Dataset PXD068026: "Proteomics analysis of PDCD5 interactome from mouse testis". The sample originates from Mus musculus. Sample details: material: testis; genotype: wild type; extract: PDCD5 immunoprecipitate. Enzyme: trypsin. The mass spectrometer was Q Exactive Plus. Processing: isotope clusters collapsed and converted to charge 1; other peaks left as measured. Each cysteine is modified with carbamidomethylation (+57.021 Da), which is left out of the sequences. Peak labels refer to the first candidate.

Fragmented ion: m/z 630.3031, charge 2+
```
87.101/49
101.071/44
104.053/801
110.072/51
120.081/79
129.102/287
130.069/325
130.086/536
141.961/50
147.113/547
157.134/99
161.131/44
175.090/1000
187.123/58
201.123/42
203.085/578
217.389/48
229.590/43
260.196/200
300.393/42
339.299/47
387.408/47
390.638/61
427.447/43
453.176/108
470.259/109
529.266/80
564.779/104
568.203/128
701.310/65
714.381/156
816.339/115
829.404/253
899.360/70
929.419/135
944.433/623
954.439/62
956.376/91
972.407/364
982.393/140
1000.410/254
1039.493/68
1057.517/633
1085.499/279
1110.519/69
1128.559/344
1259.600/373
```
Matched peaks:
| m/z | ion |
|---|---|
| 104.053 | immonium M |
| 129.102 | y1-H2O |
| 130.086 | y1-NH3 |
| 147.113 | y1 |
| 175.090 | a2 |
| 201.123 | int(IS) |
| 203.085 | b2 |
| 260.196 | y2 |
| 529.266 | y9++ |
| 564.779 | y10++ |
| 568.203 | b5 |
| 829.404 | y7 |
| 899.360 | b8 |
| 944.433 | y8 |
| 972.407 | a9 |
| 982.393 | b9-H2O |
| 1000.410 | b9 |
| 1039.493 | y9-H2O |
| 1057.517 | y9 |
| 1128.559 | y10 |
| 1259.600 | prec |
Best match: MALDDMISTLK with a sodium ion in place of a proton (+21.982 Da) (unlocalised)
Certainty: very likely
Protein: T-complex protein 1 subunit gamma (Cct3, P80318)
Protein positions: 128-138
Organism: Mus musculus
Neutral mass: 1258.592 Da